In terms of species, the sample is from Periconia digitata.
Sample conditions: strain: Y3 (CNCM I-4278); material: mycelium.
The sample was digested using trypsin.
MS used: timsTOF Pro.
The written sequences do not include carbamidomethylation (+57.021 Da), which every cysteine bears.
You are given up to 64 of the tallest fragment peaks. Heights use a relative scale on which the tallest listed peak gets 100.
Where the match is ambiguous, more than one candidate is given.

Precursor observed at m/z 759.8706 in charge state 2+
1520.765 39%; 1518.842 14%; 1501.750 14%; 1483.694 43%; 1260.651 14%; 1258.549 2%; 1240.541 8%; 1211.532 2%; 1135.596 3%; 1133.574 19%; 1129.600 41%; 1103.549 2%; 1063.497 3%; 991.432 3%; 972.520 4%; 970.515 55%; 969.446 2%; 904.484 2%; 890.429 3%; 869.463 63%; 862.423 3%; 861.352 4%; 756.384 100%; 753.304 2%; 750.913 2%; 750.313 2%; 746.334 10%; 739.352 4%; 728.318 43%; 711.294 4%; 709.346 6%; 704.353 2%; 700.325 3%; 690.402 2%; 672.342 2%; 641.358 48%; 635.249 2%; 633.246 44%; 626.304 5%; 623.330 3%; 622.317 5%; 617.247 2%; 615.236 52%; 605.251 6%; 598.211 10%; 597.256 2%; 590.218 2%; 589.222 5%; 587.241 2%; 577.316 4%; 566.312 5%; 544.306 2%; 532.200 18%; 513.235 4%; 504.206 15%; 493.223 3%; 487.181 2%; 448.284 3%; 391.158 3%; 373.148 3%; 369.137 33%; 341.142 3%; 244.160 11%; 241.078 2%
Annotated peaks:
- 544.31: y5
- 641.36: y6
- 756.38: y7
- 869.46: y8
- 970.52: y9
- 1133.57: y10
- 739.35: y7-NH3
- 622.32: y11-H2O++
- 241.08: b2-NH3
- 369.14: b3-NH3
- 532.20: b4-NH3
- 633.25: b5-NH3
- 746.33: b6-NH3
- 861.35: b7-NH3
- 1258.55: b11-NH3
- 493.22: internal YTID
Assignment: QEQYTIDPNSVPK
Est. probability: 0.99
Runners-up: -
PTMs: none
Calculated mass: 1517.7362 Da
Explained intensity: 50%
Bond coverage: 6 of 12